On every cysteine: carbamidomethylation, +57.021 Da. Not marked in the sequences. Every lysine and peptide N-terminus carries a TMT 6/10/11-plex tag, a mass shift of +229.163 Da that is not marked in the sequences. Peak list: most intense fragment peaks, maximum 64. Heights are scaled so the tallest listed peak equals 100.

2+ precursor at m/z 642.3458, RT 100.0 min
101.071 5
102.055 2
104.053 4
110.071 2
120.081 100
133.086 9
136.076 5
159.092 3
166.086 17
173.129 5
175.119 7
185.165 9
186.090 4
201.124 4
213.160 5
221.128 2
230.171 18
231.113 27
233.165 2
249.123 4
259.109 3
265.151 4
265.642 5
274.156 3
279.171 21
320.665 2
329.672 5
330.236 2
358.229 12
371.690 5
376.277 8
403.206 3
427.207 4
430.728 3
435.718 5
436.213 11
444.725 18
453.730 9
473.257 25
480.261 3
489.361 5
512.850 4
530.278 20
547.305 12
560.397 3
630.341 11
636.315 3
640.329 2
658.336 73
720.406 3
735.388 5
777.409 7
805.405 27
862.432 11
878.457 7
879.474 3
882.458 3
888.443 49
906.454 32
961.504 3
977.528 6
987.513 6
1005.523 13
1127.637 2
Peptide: QDGQFTVLF
Estimated confidence: almost certain
Modifications: only the fixed ones | Monoisotopic mass: 1282.6760 Da | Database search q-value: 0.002 | Taxon: Canis lupus | Neutral mass: 1282.677 Da | Order taken from the database: none
Matched peaks:
ion	m/z
F immonium	120.08
b4	658.34
b6-H2O	888.44
b6	906.45
b5	805.41
internal FT-H2O	231.11
b2	473.26
y2	279.17
b3	530.28
cleaved tag	230.17
y1	166.09
b7	1005.52
b1	358.23
a4	630.34
internal VL-CO	185.17
a6	878.46
a5	777.41
b7-H2O	987.51
a7	977.53
internal TV-CO	173.13
internal VL	213.16
Q immonium	101.07
internal TV	201.12
internal FT	249.12
internal FT-CO	221.13
a1	330.24
b4-H2O	640.33

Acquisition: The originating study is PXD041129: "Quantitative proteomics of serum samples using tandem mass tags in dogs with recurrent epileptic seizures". Biological source: Canis lupus. The protease used was trypsin. Instrument used: Q Exactive.